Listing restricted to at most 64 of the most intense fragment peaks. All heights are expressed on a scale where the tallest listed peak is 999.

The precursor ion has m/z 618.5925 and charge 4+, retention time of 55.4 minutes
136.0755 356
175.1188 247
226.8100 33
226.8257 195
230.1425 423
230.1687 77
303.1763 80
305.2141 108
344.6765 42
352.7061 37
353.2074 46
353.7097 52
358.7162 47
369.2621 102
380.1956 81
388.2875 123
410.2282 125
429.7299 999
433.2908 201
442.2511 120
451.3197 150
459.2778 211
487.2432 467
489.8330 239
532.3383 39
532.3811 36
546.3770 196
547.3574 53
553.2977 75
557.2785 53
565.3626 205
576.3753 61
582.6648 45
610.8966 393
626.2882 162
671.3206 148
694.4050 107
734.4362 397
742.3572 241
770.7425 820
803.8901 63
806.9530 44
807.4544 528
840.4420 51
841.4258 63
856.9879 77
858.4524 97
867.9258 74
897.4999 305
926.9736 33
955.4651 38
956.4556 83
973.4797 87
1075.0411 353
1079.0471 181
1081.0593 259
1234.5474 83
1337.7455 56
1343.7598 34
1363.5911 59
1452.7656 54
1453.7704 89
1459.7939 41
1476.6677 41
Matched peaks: 136.08 (immonium Y), 175.12 (y1), 230.14 (y3++), 305.21 (tag ion), 344.68 (y5++), 369.26 (b1++), 380.20 (y6++), 429.73 (y7++), 433.29 (b2++), 442.25 (y3-NH3), 459.28 (y3), 487.24 (y8++), 489.83 (b3++), 546.38 (b4++), 557.28 (y4-NH3), 610.90 (b5++), 626.29 (y10++), 671.32 (y5-NH3), 742.36 (y6-NH3), 803.89 (y13++), 807.45 (b8++), 840.44 (y7-H2O), 841.43 (y7-NH3), 856.99 (b9++), 858.45 (y7), 867.93 (y14++), 955.47 (y8-H2O), 956.46 (y8-NH3), 973.48 (y8), 1234.55 (y10-NH3), 1363.59 (y11-NH3), 1476.67 (y12-NH3)
Peptide: [TMTpro]-K[TMTpro]QLLEYDDVANDQRR
Probability: 99%
Mods: a TMTpro tag on the N-terminus and a TMTpro tag on K1
Molecular formula: C94[13C]14H177N27[15N]4O34
Backbone bonds with an ion: 11 of 14
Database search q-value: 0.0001

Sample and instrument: Enzymatic digestion was performed using trypsin. Measured on Orbitrap Fusion Lumos.